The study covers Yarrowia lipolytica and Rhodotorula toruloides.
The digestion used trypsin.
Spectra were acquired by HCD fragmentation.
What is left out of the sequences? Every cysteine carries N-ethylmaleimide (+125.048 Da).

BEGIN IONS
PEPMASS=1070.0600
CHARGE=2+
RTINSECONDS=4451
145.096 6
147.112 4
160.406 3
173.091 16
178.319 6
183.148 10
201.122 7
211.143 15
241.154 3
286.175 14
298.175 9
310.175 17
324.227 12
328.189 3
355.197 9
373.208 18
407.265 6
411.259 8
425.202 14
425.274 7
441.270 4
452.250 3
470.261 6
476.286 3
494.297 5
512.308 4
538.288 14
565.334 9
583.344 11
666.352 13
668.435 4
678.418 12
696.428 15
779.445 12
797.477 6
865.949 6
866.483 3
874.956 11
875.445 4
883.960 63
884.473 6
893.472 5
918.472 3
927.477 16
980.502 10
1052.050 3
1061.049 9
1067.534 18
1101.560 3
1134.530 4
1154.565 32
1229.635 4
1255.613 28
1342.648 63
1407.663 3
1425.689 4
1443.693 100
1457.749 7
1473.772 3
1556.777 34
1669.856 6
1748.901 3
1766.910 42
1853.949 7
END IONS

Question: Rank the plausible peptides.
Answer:
* TALSPLLTSTSSSNLQLDYK (almost certain, 99%)

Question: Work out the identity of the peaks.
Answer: 147.112 y1, 310.175 y2, 425.202 y3, 538.288 y4, 893.472 y7, 980.502 y8, 1067.534 y9, 1154.565 y10, 1255.613 y11, 1342.648 y12, 1443.693 y13, 1556.777 y14, 1669.856 y15, 1766.910 y16, 883.960 y16^2, 1853.949 y17, 927.477 y17^2, 173.091 b2, 286.175 b3, 373.208 b4, 470.261 b5, 583.344 b6, 696.428 b7, 797.477 b8, 1473.772 b15, 1425.689 y13-H2O, 1748.901 y16-H2O, 874.956 y16-H2O^2, 918.472 y17-H2O^2, 355.197 b4-H2O, 452.250 b5-H2O, 565.334 b6-H2O, 678.418 b7-H2O, 145.096 a2, 668.435 a7, 1061.049 parent-H2O^2, 183.148 int(PL-CO), 201.122 int(LS), 211.143 int(PL), 298.175 int(LSP), 324.227 int(PLL), 411.259 int(LSPL), 425.274 int(PLLT), 512.308 int(PLLTS)

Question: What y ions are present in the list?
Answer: y1, y2, y3, y4, y7, y8, y9, y10, y11, y12, y13, y14, y15, y16 and y17.